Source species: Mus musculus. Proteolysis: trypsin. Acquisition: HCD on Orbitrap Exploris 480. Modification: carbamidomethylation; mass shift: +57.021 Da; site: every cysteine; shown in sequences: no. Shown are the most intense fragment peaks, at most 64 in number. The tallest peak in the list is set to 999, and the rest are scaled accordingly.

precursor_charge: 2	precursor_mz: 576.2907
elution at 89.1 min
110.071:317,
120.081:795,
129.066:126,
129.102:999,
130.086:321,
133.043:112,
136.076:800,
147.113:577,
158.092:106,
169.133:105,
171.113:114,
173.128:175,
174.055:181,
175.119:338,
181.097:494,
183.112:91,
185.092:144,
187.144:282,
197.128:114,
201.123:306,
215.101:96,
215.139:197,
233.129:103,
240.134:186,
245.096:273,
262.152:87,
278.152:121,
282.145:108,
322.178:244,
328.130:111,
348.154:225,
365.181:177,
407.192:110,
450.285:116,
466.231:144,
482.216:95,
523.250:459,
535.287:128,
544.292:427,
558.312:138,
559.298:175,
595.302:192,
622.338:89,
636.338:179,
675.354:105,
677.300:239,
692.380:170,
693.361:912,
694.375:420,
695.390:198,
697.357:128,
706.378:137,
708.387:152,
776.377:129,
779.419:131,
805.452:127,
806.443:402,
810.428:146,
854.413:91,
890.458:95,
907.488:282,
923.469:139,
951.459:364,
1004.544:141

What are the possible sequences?
M(ox)PTLGLGTW(diox)K
Confidence: probable, 90%

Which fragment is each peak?
147.11: y1, 365.18: y2, 466.23: y3, 523.25: y4, 636.34: y5, 693.36: y6, 806.44: y7, 907.49: y8, 1004.54: y9, 245.10: b2, 129.10: y1-H2O, 130.09: y1-NH3, 348.15: y2-NH3, 675.35: y6-H2O, 890.46: y8-NH3, 181.10: b2-CH4SO, 282.15: b3-CH4SO, 328.13: b3-H2O, 544.29: precursor-CH4SO^2+

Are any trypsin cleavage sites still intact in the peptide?
None present.

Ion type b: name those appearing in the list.
b2.

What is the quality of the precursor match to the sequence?
By calculation the m/z is 576.2919, which means an error of -2.1 ppm.

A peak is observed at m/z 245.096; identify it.
m/z 245.096 represents b2, namely the first 2 residues (MP), charge 1+.